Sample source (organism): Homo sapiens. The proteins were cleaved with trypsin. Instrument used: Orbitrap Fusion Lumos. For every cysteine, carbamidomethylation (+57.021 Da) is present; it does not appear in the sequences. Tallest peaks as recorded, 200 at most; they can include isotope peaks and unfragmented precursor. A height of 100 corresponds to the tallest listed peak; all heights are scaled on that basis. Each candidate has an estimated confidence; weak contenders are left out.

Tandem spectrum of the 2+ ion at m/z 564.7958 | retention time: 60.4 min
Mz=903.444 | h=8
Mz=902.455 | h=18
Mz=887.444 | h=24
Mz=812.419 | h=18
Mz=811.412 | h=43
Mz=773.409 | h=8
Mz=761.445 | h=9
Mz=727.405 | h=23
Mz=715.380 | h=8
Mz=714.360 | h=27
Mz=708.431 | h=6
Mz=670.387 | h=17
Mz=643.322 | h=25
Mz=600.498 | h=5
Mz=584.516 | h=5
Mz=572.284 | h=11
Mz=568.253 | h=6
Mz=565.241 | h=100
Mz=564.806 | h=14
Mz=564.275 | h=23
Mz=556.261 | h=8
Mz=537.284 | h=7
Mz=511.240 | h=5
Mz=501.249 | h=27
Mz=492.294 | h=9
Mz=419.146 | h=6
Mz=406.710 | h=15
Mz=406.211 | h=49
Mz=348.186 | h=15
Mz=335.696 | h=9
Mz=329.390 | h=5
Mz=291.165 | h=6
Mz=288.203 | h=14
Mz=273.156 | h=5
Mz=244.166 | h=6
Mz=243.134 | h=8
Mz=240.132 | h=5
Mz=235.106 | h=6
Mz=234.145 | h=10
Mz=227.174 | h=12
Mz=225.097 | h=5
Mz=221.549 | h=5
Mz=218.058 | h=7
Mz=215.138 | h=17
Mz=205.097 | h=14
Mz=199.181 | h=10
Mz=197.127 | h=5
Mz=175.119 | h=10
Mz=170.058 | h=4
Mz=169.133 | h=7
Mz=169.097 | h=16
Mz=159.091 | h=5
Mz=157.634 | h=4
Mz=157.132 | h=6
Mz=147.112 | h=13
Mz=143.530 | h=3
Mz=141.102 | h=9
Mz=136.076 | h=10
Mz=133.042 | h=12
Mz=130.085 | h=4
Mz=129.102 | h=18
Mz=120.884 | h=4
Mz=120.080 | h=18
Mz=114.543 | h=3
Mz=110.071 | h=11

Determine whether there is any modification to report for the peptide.
No modifications to list.

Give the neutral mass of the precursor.
1127.577 Da, the result of (m/z minus 1.00728) times 2.

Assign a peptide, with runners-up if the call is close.
FGLPAAAPCPK (0.99)

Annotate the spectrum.
y1 = 147.112, y2 = 244.166, y4 = 501.249, y5 = 572.284, y6 = 643.322, y7 = 714.360, y8 = 811.412, y8^2 = 406.211, b2 = 205.097, y1-H2O = 129.102, y1-NH3 = 130.085, internal-PAA = 240.132, internal-PAAAPC = 568.253, F immonium = 120.080, C(cam) immonium = 133.042, y8^2 13C = 406.710, y8 13C = 812.419

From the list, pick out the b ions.
b2.

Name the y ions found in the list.
y1, y2, y4, y5, y6, y7 and y8.

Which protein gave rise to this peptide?
Cadherin EGF LAG seven-pass G-type receptor 2 (CELSR2, Q9HCU4), residues 1991 to 2001.